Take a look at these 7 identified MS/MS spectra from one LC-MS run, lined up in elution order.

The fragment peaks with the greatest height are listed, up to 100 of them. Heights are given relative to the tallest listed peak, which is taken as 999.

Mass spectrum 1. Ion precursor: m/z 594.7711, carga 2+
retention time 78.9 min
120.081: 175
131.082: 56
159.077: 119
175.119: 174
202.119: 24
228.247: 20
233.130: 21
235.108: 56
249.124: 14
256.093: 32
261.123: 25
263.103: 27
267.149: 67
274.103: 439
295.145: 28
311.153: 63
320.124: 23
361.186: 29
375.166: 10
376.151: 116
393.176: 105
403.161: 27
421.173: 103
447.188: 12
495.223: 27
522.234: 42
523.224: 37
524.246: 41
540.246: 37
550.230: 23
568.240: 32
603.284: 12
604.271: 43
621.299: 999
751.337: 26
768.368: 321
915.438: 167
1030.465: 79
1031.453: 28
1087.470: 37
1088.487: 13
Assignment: TGDFFPYADR
Assignment confidence: very strong, 99%
Modifications: none
Formula: C55H73N13O17
Calculated monoisotopic mass: 1187.5247 Da
Bond coverage: 7 of 9
Source protein: alpha-mannosidase (RchiOBHm_Chr2g0176481, A0A2P6S6P6)
Residues: 343-352
What each peak is: 621.299 is y(5), 274.103 is b(3), 768.368 is y(6), 120.081 is Imm-F, 175.119 is y(1), 915.438 is y(7), 159.077 is b(2), 393.176 is a(4), 421.173 is b(4), 1030.465 is y(8), 267.149 is int. FF-CO, 311.153 is y(5)(2+), 235.108 is int. YA, 131.082 is a(2), 604.271 is y(5)-NH3, 524.246 is y(4), 540.246 is a(5), 568.240 is b(5), 256.093 is b(3)-H2O, 361.186 is y(3), 295.145 is int. FF, 403.161 is b(4)-H2O, 263.103 is int. DF, 751.337 is y(6)-NH3, 261.123 is int. PY, 550.230 is b(5)-H2O, 320.124 is int. GDF, 233.130 is int. PY-CO, 603.284 is y(5)-H2O, 447.188 is int. PYAD

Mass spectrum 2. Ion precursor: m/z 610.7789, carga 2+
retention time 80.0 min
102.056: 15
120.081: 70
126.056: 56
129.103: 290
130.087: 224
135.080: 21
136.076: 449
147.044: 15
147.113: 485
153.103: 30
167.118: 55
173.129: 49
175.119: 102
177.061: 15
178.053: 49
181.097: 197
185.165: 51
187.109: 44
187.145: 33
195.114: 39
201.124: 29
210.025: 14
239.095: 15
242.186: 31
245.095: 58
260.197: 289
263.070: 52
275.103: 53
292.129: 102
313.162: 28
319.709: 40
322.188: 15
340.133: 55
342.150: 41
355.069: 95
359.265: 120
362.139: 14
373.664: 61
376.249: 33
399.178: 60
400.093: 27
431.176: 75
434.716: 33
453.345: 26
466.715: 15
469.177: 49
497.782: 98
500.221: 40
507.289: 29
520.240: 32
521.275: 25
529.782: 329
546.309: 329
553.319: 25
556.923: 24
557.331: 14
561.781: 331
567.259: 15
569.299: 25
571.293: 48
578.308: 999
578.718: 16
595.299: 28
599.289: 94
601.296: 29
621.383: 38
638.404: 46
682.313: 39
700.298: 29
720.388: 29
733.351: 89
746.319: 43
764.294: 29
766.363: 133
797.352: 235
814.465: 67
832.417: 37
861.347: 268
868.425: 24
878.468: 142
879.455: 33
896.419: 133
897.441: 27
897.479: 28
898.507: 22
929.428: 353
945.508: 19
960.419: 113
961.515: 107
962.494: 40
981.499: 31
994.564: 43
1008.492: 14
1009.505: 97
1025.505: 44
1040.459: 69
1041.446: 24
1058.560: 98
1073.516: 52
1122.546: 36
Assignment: YQYGNSWFR
Assignment confidence: very strong, 99%
Modifications: none
Formula: C58H73N15O15
Calculated monoisotopic mass: 1219.5411 Da
Bond coverage: 5 of 8
Source protein: Alpha-mannosidase (RchiOBHm_Chr2g0176491, A0A2P6S6R7)
Residues: 297-305
What each peak is: 136.076 is Imm-Y, 929.428 is y(7), 766.363 is y(6), 292.129 is b(2), 175.119 is y(1), 120.081 is Imm-F, 1040.459 is y(8)-NH3, 275.103 is b(2)-NH3, 520.240 is y(8)-H2O(2+), 595.299 is y(4), 322.188 is y(2)

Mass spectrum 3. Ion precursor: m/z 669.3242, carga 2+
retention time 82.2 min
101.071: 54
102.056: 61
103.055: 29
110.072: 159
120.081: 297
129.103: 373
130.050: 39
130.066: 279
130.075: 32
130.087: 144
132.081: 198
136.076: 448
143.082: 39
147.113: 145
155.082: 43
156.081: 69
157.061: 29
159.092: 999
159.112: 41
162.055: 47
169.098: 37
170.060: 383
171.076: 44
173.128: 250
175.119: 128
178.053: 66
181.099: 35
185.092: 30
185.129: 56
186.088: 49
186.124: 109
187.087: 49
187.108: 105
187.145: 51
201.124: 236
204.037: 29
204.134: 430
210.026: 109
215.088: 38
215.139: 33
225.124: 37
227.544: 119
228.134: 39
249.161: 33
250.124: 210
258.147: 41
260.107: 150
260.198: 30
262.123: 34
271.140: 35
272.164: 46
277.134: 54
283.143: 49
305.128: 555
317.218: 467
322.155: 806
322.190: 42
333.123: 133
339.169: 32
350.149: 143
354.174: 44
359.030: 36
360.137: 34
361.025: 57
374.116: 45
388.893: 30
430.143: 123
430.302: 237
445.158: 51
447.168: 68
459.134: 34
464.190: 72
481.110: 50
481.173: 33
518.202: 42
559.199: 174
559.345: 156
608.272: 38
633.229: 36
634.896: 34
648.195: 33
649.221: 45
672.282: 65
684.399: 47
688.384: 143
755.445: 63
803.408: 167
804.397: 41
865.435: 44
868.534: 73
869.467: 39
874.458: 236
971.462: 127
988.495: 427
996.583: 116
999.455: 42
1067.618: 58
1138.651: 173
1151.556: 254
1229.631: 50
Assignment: WYNADEEILGK
Assignment confidence: very strong, 99%
Modifications: none
Formula: C61H88N14O20
Calculated monoisotopic mass: 1336.6299 Da
Bond coverage: 10 of 10
Source protein: Xylose isomerase (RchiOBHm_Chr4g0403601, A0A2P6QTL4)
Residues: 70-80
What each peak is: 159.092 is Imm-W, 322.155 is a(2), 317.218 is y(3), 136.076 is Imm-Y, 204.134 is y(2), 988.495 is y(9), 129.103 is y(1)-H2O, 1151.556 is y(10), 430.302 is y(4), 874.458 is y(8), 803.408 is y(7), 559.345 is y(5), 147.113 is y(1), 130.087 is y(1)-NH3, 350.149 is b(2), 688.384 is y(6), 971.462 is y(9)-NH3, 186.124 is y(2)-H2O, 187.108 is y(2)-NH3, 464.190 is b(3), 447.168 is b(3)-NH3, 102.056 is Imm-E, 445.158 is int. ADEE, 186.088 is int. NA, 374.116 is int. DEE, 518.202 is b(4)-NH3, 633.229 is b(5)-NH3

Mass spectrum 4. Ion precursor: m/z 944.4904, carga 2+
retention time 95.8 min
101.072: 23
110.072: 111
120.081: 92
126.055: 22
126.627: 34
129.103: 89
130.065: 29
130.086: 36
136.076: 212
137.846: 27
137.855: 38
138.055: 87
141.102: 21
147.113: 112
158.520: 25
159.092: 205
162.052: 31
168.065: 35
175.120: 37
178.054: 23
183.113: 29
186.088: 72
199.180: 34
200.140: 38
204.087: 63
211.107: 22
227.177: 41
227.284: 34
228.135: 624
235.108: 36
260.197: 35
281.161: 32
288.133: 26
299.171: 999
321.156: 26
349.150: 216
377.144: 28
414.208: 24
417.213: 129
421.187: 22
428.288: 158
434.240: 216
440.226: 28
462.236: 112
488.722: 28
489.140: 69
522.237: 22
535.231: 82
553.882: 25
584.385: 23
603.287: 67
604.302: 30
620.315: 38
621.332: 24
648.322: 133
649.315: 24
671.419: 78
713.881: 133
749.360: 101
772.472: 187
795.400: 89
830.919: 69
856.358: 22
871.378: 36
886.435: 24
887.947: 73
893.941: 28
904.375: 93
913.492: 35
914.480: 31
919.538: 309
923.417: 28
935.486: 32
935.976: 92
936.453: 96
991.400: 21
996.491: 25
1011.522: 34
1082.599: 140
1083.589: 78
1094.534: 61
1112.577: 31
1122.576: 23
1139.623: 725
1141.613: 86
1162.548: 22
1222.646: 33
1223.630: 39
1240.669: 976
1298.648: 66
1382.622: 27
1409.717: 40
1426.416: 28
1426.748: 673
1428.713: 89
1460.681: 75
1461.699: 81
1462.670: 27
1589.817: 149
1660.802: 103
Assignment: INAYWTGYFTSRPALK
Assignment confidence: very strong, 99%
Modifications: none
Formula: C90H130N22O23
Calculated monoisotopic mass: 1886.9679 Da
Bond coverage: 14 of 15
Source protein: alpha-mannosidase (RchiOBHm_Chr2g0176481, A0A2P6S6P6)
Residues: 353-368
What each peak is: 299.171 is b(3), 1240.669 is y(11), 1139.623 is y(10), 1426.748 is y(12), 228.135 is b(2), 919.538 is y(8), 434.240 is a(4), 349.150 is int. NAY, 136.076 is Imm-Y, 159.092 is Imm-W, 772.472 is y(7), 428.288 is y(4), 1589.817 is y(13), 1082.599 is y(9), 713.881 is y(12)(2+), 648.322 is b(5), 147.113 is y(1), 462.236 is b(4), 749.360 is b(6), 935.976 is precursor-NH3(2+), 120.081 is Imm-F, 129.103 is y(1)-H2O, 795.400 is y(13)(2+), 535.231 is int. NAYW, 671.419 is y(6), 1460.681 is b(12), 887.947 is y(15)(2+), 186.088 is int. NA, 830.919 is y(14)(2+), 1409.717 is y(12)-NH3, 1223.630 is y(11)-NH3, 200.140 is a(2), 130.086 is y(1)-NH3, 235.108 is int. AY, 260.197 is y(2), 1222.646 is y(11)-H2O, 281.161 is b(3)-H2O, 935.486 is precursor-H2O(2+), 288.133 is int. WT, 584.385 is y(5), 421.187 is int. AYW, 211.107 is b(2)-NH3, 522.237 is int. AYWT

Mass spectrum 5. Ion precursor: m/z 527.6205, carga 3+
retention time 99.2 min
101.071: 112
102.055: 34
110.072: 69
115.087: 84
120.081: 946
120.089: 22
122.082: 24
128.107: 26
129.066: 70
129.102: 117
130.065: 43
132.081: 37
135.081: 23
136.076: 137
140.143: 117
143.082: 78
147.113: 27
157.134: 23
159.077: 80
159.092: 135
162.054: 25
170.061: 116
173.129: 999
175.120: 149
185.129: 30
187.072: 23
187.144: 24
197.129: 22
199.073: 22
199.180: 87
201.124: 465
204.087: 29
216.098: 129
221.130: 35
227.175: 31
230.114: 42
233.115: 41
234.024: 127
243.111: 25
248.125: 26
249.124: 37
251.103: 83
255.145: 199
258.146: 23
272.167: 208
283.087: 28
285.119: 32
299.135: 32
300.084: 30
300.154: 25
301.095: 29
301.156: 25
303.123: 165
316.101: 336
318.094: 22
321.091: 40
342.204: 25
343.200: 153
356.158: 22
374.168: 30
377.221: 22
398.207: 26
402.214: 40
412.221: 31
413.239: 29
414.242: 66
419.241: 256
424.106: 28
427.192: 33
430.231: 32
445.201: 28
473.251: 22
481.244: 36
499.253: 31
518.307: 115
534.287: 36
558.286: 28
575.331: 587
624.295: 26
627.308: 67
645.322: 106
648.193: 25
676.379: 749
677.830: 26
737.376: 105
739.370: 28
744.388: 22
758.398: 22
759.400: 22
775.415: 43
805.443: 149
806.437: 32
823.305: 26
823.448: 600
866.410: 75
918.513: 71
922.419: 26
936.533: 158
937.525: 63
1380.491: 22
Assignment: SLAASSQIFTGVFPR
Assignment confidence: very strong, 99%
Modifications: none
Formula: C72H113N19O21
Calculated monoisotopic mass: 1579.8358 Da
Bond coverage: 10 of 14
Source protein: Alpha-mannosidase (RchiOBHm_Chr2g0176491, A0A2P6S6R7)
Residues: 220-234
What each peak is: 173.129 is a(2), 120.081 is Imm-F, 676.379 is y(6), 823.448 is y(7), 575.331 is y(5), 201.124 is b(2), 419.241 is y(3), 255.145 is y(2)-NH3, 936.533 is y(8), 343.200 is b(4), 805.443 is y(7)-H2O, 175.120 is y(1), 216.098 is int. SQ, 518.307 is y(4), 101.071 is Imm-Q, 645.322 is b(7), 115.087 is int. AA-CO, 159.077 is int. AS, 143.082 is int. AA, 918.513 is y(8)-H2O, 627.308 is b(7)-H2O, 230.114 is int. AAS, 402.214 is y(3)-NH3, 249.124 is int. FT, 221.130 is int. FT-CO, 430.231 is b(5), 499.253 is b(6)-H2O, 374.168 is int. ASSQ, 185.129 is int. LA, 258.146 is int. TGV, 157.134 is int. LA-CO, 758.398 is b(8)

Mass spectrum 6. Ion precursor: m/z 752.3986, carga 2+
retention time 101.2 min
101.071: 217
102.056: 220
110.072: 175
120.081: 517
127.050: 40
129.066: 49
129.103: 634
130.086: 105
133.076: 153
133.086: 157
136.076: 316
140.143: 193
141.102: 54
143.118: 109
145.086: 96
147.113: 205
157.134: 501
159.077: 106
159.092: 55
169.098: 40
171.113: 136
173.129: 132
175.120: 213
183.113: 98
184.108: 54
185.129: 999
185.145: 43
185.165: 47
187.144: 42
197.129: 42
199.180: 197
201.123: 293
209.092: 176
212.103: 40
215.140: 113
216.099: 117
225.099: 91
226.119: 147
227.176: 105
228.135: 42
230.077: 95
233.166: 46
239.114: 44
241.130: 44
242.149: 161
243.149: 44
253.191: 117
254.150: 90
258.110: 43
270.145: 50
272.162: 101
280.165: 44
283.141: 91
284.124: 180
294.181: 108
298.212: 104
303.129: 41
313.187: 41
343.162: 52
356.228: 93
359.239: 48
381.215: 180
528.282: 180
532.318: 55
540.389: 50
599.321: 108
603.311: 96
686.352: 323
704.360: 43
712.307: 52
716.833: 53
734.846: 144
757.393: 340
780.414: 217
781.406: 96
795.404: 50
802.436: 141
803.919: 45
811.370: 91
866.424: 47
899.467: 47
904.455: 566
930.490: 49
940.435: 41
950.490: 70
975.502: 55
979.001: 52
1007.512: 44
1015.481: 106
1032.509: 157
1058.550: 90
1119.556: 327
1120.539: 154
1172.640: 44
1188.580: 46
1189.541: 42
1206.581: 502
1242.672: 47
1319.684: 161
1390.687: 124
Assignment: IALSSQFASAFSFK
Assignment confidence: very strong, 99%
Modifications: none
Formula: C71H106N16O20
Calculated monoisotopic mass: 1502.7769 Da
Bond coverage: 13 of 13
Source protein: Putative nepenthesin (RchiOBHm_Chr6g0291301, A0A2P6PW24)
Residues: 186-199
What each peak is: 185.129 is b(2), 129.103 is y(1)-H2O, 904.455 is y(8), 120.081 is Imm-F, 1206.581 is y(11), 157.134 is a(2), 757.393 is y(7), 1119.556 is y(10), 686.352 is y(6), 201.123 is int. LS, 101.071 is Imm-Q, 147.113 is y(1), 381.215 is y(3), 528.282 is y(4), 1319.684 is y(12), 1032.509 is y(9), 173.129 is int. LS-CO, 1390.687 is y(13), 216.099 is int. SQ, 599.321 is y(5), 294.181 is y(2), 1015.481 is y(9)-NH3, 159.077 is int. AS, 130.086 is y(1)-NH3, 298.212 is b(3), 272.162 is int. ALS, 183.113 is int. LS-H2O, 254.150 is int. ALS-H2O, 1188.580 is y(11)-H2O, 1189.541 is y(11)-NH3, 303.129 is int. SSQ

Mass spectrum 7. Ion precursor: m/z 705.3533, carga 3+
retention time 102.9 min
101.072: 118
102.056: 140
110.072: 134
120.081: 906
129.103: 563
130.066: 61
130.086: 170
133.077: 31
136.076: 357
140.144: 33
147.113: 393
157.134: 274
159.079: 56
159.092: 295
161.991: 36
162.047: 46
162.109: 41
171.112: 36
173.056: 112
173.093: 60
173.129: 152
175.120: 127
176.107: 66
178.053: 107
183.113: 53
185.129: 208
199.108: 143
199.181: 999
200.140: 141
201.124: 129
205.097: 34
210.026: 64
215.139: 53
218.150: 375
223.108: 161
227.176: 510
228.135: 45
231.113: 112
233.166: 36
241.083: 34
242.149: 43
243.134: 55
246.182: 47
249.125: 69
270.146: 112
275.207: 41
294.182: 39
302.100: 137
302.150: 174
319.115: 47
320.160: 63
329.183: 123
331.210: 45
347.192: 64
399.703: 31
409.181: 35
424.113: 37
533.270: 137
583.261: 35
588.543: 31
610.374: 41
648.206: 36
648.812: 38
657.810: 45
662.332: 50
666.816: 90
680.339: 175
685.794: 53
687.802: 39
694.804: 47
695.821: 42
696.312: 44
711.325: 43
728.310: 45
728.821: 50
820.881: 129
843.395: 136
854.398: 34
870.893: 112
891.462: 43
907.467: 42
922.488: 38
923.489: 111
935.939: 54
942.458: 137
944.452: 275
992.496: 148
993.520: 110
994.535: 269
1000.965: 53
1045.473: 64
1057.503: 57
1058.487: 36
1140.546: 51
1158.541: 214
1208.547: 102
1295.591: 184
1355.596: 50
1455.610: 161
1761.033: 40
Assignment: ILFTALC[+57.0215]HTDVYFWEAK
Assignment confidence: very strong, 99%
Modifications: carbamidomethylation on C7
Formula: C101H144N22O26S
Calculated monoisotopic mass: 2113.0343 Da
Bond coverage: 14 of 16
What each peak is: 199.181 is a(2), 120.081 is Imm-F, 129.103 is y(1)-H2O, 227.176 is b(2), 147.113 is y(1), 218.150 is y(2), 136.076 is Imm-Y, 159.092 is Imm-W, 944.452 is y(15)(2+), 157.134 is int. AL-CO, 1158.541 is y(9), 185.129 is int. AL, 1295.591 is y(10), 680.339 is y(5), 302.150 is int. FTA-H2O, 130.086 is y(1)-NH3, 1455.610 is y(11), 200.140 is y(2)-H2O, 102.056 is Imm-E, 533.270 is y(4), 942.458 is y(7), 843.395 is y(6), 110.072 is Imm-H, 201.124 is y(2)-NH3, 329.183 is y(3)-H2O, 870.893 is y(14)(2+), 231.113 is int. FT-H2O, 249.125 is int. FT, 347.192 is y(3), 320.160 is int. FTA, 173.093 is int. TA, 1057.503 is y(8), 935.939 is y(15)-NH3(2+), 1000.965 is y(16)(2+), 1140.546 is y(9)-H2O, 662.332 is y(5)-H2O, 728.310 is y(11)(2+)

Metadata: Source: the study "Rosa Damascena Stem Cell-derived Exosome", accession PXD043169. In terms of species, the sample is from Rosa x damascena. Proteomic profiling of exosomes derived from Rosa damascena stem cells. Exosome proteins were separated by SDS-PAGE and the gel was cut into molecular-weight fractions that were digested and analysed by LC-MS/MS. Sample conditions: material: stem cell-derived exosome; extract: SDS-PAGE in-gel tryptic digest. Proteolysis was carried out with trypsin. Instrument for these spectra: Q Exactive.